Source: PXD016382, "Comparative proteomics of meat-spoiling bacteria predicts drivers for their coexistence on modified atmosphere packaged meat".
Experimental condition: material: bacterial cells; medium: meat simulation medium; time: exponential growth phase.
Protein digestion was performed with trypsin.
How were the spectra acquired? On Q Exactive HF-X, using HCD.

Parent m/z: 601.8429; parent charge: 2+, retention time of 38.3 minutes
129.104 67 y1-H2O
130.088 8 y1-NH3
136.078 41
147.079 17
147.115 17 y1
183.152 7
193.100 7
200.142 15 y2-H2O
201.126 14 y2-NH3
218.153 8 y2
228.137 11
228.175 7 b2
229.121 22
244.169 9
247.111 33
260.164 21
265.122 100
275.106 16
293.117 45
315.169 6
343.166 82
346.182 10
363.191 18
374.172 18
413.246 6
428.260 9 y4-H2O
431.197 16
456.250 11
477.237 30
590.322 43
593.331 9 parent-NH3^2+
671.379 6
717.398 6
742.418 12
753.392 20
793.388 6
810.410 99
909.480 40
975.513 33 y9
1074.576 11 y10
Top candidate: KVTDLAEEVAK
Reliability: 0.90
PTMs: none | Chemical formula: C52H91N13O19 | Calculated monoisotopic mass: 1201.6554 Da | Precursor error: +13.2 ppm | Bond coverage: 4 of 10 | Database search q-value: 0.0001 | Residues the ladder does not order: T3-V9